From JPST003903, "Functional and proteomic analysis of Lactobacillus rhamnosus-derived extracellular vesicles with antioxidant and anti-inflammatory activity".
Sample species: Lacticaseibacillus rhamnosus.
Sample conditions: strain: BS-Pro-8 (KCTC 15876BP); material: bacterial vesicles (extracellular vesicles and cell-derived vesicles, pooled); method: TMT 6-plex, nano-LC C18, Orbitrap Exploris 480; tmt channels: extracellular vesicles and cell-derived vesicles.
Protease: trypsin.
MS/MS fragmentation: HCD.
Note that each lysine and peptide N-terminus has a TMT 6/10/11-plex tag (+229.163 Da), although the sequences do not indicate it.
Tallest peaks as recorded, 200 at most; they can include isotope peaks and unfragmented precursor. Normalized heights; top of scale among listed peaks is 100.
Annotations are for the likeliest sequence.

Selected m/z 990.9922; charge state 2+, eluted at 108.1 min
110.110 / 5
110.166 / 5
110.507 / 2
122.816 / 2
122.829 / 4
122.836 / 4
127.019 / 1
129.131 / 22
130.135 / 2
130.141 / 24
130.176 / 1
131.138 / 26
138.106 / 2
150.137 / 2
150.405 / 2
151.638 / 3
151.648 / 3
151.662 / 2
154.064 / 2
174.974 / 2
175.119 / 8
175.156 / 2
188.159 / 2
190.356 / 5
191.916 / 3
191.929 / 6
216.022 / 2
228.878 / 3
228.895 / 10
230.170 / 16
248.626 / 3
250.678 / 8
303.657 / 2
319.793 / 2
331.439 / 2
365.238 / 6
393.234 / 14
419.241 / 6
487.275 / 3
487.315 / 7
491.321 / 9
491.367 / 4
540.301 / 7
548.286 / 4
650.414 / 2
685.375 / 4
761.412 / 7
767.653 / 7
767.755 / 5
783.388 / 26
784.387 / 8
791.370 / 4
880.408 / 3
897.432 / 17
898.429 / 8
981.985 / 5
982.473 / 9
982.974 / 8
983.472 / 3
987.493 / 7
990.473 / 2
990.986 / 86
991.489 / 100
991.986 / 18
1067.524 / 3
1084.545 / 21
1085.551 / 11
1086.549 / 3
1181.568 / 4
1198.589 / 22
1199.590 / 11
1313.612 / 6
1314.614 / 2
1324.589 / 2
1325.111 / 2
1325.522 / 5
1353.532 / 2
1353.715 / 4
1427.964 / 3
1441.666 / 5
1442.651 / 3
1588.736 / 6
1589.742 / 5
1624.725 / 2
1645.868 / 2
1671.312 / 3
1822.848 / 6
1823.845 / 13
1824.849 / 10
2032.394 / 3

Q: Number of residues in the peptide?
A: 14 residues in total.

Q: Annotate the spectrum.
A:
ion	m/z
y1 +R	175.119
y3 +ML	419.241
y4 +E	548.286
y6 +NE	791.370
y8 +PV	987.493
y9 +P	1084.545
y10 +N	1198.589
y11 +D	1313.612
y12 +Q	1441.666
y13 +F	1588.736
b1 +Y	393.234
b2 +F	540.301
b4 +QD	783.388
b5 +N	897.432
y9-NH3	1067.524
y10-NH3	1181.568
b5-NH3	880.408
a1	365.238
parent-H2O^2	981.985
parent-NH3^2	982.473
parent^2	990.986
intact tag	230.170
tag reporter	129.131
tag reporter	130.135
tag reporter	130.141
tag reporter	131.138
b4 isotope	784.387
b5 isotope	898.429
parent-NH3^2 isotope	982.974
parent-NH3^2 2nd isotope	983.472
parent^2 isotope	991.489
parent^2 2nd isotope	991.986
y9 isotope	1085.551
y9 2nd isotope	1086.549
y10 isotope	1199.590
y11 isotope	1314.614
y13 isotope	1589.742

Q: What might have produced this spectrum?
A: YFQDNPPVNEEMLR [0.99]

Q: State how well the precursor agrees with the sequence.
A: Error in ppm: +4.3 (calculated m/z 990.9880).

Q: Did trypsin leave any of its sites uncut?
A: No, none.

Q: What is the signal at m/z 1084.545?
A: Peak at m/z 1084.545, assigned y9: the last 9 residues (PPVNEEMLR), charge 1+.